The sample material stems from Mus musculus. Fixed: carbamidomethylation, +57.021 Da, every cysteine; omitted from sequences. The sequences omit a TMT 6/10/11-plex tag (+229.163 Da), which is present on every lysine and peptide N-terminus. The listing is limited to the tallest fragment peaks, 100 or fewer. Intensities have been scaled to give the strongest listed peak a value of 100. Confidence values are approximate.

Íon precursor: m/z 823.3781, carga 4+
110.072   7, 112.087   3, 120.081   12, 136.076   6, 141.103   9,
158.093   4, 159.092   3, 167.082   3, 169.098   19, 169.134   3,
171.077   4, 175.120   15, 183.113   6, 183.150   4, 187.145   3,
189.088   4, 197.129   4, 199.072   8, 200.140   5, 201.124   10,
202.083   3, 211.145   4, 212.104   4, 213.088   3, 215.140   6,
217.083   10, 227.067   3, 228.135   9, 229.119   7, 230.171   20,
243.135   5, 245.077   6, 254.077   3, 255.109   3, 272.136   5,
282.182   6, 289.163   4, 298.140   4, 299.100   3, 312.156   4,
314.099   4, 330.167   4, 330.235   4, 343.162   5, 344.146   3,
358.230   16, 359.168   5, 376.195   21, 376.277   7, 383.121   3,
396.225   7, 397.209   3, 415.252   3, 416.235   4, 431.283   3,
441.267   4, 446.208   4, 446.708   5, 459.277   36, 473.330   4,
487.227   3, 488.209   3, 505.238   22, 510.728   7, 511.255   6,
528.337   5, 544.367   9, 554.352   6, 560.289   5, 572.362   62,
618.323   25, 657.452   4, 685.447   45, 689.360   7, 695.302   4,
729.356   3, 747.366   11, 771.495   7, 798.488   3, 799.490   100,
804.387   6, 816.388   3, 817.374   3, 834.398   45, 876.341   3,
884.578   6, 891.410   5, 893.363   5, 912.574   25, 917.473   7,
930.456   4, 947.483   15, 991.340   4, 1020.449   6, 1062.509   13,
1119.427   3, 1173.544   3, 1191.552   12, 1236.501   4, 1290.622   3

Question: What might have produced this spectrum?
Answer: QTLINIPALNDS(+79.97)DS(+79.97)EVEDISEIESNR
Assignment confidence: 99%
Close rivals: none

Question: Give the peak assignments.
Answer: 112.087: imm R-NH3, 141.103: internal PA-CO, 158.093: y1-NH3, 169.098: internal PA, 175.120: y1, 183.113: internal IS-H2O, 183.150: internal IP-CO, 187.145: internal TL-CO, 189.088: internal SE-CO, 197.129: internal TL-H2O, 199.072: internal SE-H2O, 200.140: internal IN-CO, 201.124: internal IS, 202.083: internal SN, 211.145: internal IP, 215.140: internal TL, 217.083: internal SE, 227.067: internal ED-H2O, 228.135: internal IN, 229.119: internal EV, 230.171: tag ion, 243.135: internal EI, 245.077: internal ED, 272.136: y2-NH3, 282.182: internal IPA, 289.163: y2, 312.156: internal ISE-H2O, 330.167: internal ISE, 330.235: a1, 343.162: internal LND, 344.146: internal VED, 358.230: b1, 359.168: y3-NH3, 376.195: y3, 396.225: internal NIPA, 431.283: a2, 441.267: b2-H2O, 459.277: b2, 487.227: y4-H2O, 488.209: y4-NH3, 505.238: y4, 511.255: internal PALND, 544.367: a3, 554.352: b3-H2O, 572.362: b3, 618.323: y5, 657.452: a4, 685.447: b4, 729.356: y6-H2O, 747.366: y6, 771.495: a5, 799.490: b5, 816.388: y7-H2O, 817.374: y7-NH3, 834.398: y7, 884.578: a6, 912.574: b6, 930.456: y8-NH3, 947.483: y8, 1062.509: y9, 1173.544: y10-H2O, 1191.552: y10, 1290.622: y11